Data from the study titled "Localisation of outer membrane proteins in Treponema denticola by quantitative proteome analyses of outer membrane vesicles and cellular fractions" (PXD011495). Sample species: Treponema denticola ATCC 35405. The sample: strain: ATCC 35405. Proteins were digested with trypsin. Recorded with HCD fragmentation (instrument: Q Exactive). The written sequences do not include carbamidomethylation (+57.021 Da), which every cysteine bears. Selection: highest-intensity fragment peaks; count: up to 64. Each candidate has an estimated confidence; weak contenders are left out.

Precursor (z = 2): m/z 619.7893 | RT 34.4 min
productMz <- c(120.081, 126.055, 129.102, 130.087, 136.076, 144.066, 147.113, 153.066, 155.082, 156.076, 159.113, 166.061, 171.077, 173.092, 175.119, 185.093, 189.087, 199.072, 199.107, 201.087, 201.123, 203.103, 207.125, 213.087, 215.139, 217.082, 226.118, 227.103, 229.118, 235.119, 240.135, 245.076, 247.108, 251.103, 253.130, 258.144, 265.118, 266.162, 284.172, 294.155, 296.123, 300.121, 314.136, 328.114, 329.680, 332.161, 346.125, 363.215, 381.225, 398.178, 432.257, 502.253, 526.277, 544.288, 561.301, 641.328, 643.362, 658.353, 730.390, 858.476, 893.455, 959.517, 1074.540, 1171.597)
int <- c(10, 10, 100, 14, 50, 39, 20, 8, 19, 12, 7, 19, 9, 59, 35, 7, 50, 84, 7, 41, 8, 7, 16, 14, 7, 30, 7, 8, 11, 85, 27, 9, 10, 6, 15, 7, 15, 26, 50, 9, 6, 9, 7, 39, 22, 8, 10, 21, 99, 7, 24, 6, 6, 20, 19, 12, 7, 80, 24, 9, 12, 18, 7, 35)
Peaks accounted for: y_1 +K at 147.113, y_2 +H at 284.172, y_3 +P at 381.225, y_4 +Y at 544.288, y_5 +V at 643.362, y_6 +S at 730.390, y_7 +Y at 893.455, b_2 +DT at 217.082, b_3 +E at 346.125, y_1-H2O at 129.102, y_1-NH3 at 130.087, y_2-H2O at 266.162, y_3-H2O at 363.215, y_4-H2O at 526.277, b_2-H2O at 199.072, b_3-H2O at 328.114, a_2 at 189.087, imm. Y at 136.076
Best match: DTEYSVYPHK
Probability: 99%
PTMs: none | Theoretical neutral mass: 1237.5615 Da | Intensity explained: 45% | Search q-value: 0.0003 | Protein match: Protease II (ptrB, Q73KS7) | Location: 270-279 | Protein's organism: Treponema denticola | Order not shown by the fragments: D1-T2
Probable second peptide in the scan: AELDEKPDTSLPEKER (3+, m/z 619.65): y_1 at 175.119, b_2 at 201.087, y_3 at 432.257, y_4 at 561.301, y_5 at 658.353, y_8 at 959.517, y_9 at 1074.540, y_10 at 1171.597